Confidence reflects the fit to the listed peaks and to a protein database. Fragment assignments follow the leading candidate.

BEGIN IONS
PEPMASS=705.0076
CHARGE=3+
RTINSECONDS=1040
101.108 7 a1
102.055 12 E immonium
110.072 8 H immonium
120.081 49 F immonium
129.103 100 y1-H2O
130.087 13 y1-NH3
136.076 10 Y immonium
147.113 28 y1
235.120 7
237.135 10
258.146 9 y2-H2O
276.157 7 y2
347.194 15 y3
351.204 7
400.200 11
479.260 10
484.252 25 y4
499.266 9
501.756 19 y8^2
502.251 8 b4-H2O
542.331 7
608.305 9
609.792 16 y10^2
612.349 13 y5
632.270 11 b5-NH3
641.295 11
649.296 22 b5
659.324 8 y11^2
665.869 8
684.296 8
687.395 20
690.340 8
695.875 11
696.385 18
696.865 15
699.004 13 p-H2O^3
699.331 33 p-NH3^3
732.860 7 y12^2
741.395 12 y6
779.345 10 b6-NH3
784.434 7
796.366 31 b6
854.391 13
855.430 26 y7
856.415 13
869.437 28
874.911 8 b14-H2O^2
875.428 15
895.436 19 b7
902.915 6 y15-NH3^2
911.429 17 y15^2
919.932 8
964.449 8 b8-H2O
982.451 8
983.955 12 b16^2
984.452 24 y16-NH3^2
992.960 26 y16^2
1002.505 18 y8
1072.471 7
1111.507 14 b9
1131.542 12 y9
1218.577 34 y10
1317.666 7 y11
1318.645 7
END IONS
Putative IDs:
1. KYNNEFVSEFNEKHAEK 0.99
Chemical formula: C94H137N25O31; Theoretical neutral mass: 2111.9912 Da; Precursor mass error: +4.6 ppm; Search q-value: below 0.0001; Source protein: tRNA-guanine(15) transglycosylase (tgtA, Q6LZL5); Protein positions: 457-473; Protein's organism: Methanococcus maripaludis; Stretches of unproven order: N3-E5

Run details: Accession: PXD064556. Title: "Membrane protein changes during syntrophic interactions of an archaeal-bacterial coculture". Species listed for the study: Nitratidesulfovibrio vulgaris str. Hildenborough and Methanococcus maripaludis S2. The sample: treatment: monoculture; material: whole cells; medium: CCMA medium, anaerobic, 37 °C; time: stationary phase. Proteins were cut into peptides with trypsin. Spectra from Orbitrap Exploris 480, fragmentation method HCD.